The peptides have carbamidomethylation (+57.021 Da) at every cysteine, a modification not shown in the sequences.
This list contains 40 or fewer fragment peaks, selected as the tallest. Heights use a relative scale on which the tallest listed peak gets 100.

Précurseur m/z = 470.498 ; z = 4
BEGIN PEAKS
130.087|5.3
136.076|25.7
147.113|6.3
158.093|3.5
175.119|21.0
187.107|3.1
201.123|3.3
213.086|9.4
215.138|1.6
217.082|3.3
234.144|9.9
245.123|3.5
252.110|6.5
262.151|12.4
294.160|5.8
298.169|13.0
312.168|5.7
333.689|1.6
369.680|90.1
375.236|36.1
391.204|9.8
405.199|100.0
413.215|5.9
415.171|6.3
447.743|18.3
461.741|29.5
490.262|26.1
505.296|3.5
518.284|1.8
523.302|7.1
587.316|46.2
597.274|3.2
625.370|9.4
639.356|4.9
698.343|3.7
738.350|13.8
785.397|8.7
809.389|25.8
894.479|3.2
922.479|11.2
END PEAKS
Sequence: LRESHDAILEQPDISR (prob. 99%)
Calculated monoisotopic mass: 1877.9595 Da | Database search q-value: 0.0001 | Measured neutral mass: 1877.963 Da
Fragment ions: {"158.09": "y1-NH3", "175.12": "y1", "201.12": "internal IS", "213.09": "internal PD", "217.08": "internal ES", "245.12": "y2-NH3", "262.15": "y2", "294.16": "y5^2+", "312.17": "b5^2+", "369.68": "b6^2+", "375.24": "y3", "405.20": "b7^2+", "461.74": "b8^2+", "490.26": "y4", "518.28": "b9^2+", "587.32": "y5", "698.34": "y6-NH3", "738.35": "b6", "809.39": "b7", "894.48": "a8", "922.48": "b8"}

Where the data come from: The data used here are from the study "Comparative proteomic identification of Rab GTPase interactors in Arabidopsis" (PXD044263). Origin (species): Arabidopsis thaliana. Sample conditions: strain: Col-0; material: roots; treatment: naphthyl acetic acid; dose: 5 µM; time: 3 days after treatment (17 days growth); medium: 0.3x Murashige and Skoog, 1% sucrose, liquid; extract: anti-GFP co-immunoprecipitation of crosslinked microsomes. The digesting enzyme was trypsin. The mass spectrometer used for acquisition was Q Exactive.